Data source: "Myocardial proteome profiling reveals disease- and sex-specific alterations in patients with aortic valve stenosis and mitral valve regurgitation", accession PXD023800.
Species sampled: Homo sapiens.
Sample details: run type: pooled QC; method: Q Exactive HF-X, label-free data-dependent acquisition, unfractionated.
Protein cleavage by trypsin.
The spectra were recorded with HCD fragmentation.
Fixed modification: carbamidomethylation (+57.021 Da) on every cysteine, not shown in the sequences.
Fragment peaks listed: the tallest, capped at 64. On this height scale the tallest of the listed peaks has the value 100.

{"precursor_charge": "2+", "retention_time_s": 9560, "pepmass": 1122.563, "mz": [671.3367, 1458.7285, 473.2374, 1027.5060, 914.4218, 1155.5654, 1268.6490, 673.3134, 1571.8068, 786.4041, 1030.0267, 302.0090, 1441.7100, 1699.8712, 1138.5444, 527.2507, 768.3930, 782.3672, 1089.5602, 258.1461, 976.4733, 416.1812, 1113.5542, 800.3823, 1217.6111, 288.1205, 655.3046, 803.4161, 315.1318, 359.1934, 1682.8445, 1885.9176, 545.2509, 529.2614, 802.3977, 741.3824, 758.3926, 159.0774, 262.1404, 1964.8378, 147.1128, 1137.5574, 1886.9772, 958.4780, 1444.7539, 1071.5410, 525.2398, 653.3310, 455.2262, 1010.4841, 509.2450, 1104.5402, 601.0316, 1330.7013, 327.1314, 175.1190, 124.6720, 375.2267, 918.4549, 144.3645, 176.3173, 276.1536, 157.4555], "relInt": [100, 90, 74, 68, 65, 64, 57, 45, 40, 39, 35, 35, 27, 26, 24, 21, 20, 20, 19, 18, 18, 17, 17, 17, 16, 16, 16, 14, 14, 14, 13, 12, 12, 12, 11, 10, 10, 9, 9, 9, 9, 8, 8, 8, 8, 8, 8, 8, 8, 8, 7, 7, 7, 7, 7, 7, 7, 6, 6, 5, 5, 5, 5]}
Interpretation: TGVTGEQIW[+3.9949]LQINEPTPNDK, very likely
Modifications: oxidation to kynurenine on W9; Monoisotopic mass: 2243.1070 Da; Backbone bonds with an ion: 15 of 19; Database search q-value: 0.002; Protein match: Myomesin-1 (MYOM1, P52179); Position in protein: 1507-1526; Neutral mass: 2243.111 Da; Stretches of unproven order: T1-G2, G5-E6, P15-T16, P17-N18
Peak labels:
147.1128 → y1
159.0774 → b2
258.1461 → b3
262.1404 → y2
288.1205 → int(TGE)
315.1318 → int(GEQ)
327.1314 → int(PND)
359.1934 → b4
416.1812 → int(TGEQ)
455.2262 → y4-H2O
473.2374 → y4
527.2507 → b6-H2O
545.2509 → b6
653.3310 → y6-H2O
655.3046 → b7-H2O
671.3367 → y6
673.3134 → b7
768.3930 → b8-H2O
782.3672 → y7-H2O
786.4041 → b8
800.3823 → y7
914.4218 → y8
976.4733 → b9
1010.4841 → y9-NH3
1027.5060 → y9
1071.5410 → b10-H2O
1089.5602 → b10
1113.5542 → precursor-H2O 2+
1137.5574 → y10-H2O
1138.5444 → y10-NH3
1155.5654 → y10
1217.6111 → b11
1268.6490 → y11
1330.7013 → b12
1441.7100 → y12-NH3
1444.7539 → b13
1458.7285 → y12
1571.8068 → y13
1682.8445 → y14-NH3
1699.8712 → y14
1885.9176 → y16